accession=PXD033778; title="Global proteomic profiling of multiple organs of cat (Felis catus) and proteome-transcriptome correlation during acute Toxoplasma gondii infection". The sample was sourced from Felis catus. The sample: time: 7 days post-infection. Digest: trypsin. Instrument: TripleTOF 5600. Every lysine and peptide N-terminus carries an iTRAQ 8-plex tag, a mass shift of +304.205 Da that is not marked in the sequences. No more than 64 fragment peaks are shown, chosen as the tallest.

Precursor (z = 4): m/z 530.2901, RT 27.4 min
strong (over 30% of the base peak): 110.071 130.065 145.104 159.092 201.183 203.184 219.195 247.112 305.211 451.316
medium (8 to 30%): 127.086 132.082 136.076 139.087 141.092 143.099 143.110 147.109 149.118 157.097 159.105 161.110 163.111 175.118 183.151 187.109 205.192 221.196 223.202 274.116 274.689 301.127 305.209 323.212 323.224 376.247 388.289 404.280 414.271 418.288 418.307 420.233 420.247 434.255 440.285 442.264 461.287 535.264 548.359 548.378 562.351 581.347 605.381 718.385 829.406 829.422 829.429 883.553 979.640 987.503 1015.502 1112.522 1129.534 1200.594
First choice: HSWNWNAVDVGPK [confident]
Elemental formula: C83[13C]14H144N26[15N]2O25
Theoretical neutral mass: 2117.1268 Da
Explained intensity: 32%
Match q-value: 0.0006
Protein match: Alpha-L-fucosidase (FUCA2, A0ABI7WXS8)
Residues: 148-160
Measured neutral mass: 2117.131 Da
Order taken from the database: S2-N4, V8-V10
Peak labels: imm H (110.07) | imm W (159.09) | y2^2 (274.69) | cleaved tag (305.21) | a1 (414.27) | b1 (442.26) | y1 (451.32) | y2 (548.38) | y3 (605.38) | b4 (829.42) | a5 (987.50) | b5 (1015.50) | b6-NH3 (1112.52) | b6 (1129.53) | b7 (1200.59)